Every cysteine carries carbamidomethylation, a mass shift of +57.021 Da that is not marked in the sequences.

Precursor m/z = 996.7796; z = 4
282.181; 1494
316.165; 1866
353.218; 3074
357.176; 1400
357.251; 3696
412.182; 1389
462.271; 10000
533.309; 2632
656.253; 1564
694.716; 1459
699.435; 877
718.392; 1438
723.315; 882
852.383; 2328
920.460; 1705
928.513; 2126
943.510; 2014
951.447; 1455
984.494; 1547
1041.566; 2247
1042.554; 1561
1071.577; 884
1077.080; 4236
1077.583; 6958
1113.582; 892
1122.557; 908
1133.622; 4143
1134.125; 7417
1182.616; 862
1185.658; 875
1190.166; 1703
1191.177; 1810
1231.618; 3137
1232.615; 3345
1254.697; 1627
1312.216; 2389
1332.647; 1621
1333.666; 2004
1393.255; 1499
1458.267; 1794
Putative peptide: GKPEHVHTLNGSGLAVGRTVAAILENYQQEDGSVVIPK
Match probability: 90%
Molecular formula: C174H283N51O56 | Precursor error: +0.7 ppm | Intensity explained: 48% | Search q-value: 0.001 | Protein: Serine--tRNA ligase (serS, P37464) | Residues: 374-411 | Species: Bacillus subtilis | Measured neutral mass: 3983.089 Da | Order not fixed by the main ion series: G1-N10, G11-A21, N26-Y27, E30-D31, G32-V35, I36-K38
Fragment ions:
282.181; 1494 <?>
316.165; 1866 <b6-NH3 2+>
353.218; 3074 <?>
357.176; 1400 <int. LEN>
357.251; 3696 <y3>
412.182; 1389 <?>
462.271; 10000 <?>
533.309; 2632 <?>
656.253; 1564 <?>
694.716; 1459 <b21 3+>
699.435; 877 <y7>
718.392; 1438 <b22 3+>
723.315; 882 <?>
852.383; 2328 <?>
920.460; 1705 <?>
928.513; 2126 <?>
943.510; 2014 <y9>
951.447; 1455 <?>
984.494; 1547 <?>
1041.566; 2247 <b21 2+>
1042.554; 1561 <?>
1071.577; 884 <y10>
1077.080; 4236 <b22 2+>
1077.583; 6958 <b22 2+ isotope>
1113.582; 892 <b10>
1122.557; 908 <?>
1133.622; 4143 <b23 2+>
1134.125; 7417 <b23 2+ isotope>
1182.616; 862 <y11-NH3>
1185.658; 875 <?>
1190.166; 1703 <b24 2+>
1191.177; 1810 <?>
1231.618; 3137 <?>
1232.615; 3345 <?>
1254.697; 1627 <b25 2+>
1312.216; 2389 <?>
1332.647; 1621 <?>
1333.666; 2004 <?>
1393.255; 1499 <b27 2+>
1458.267; 1794 <?>

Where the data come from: The origin of the sample is Bacillus subtilis. Experimental condition: extract: phosphopeptide enrichment. Peptides were produced with trypsin as the protease. Instrument for these spectra: TripleTOF 5600.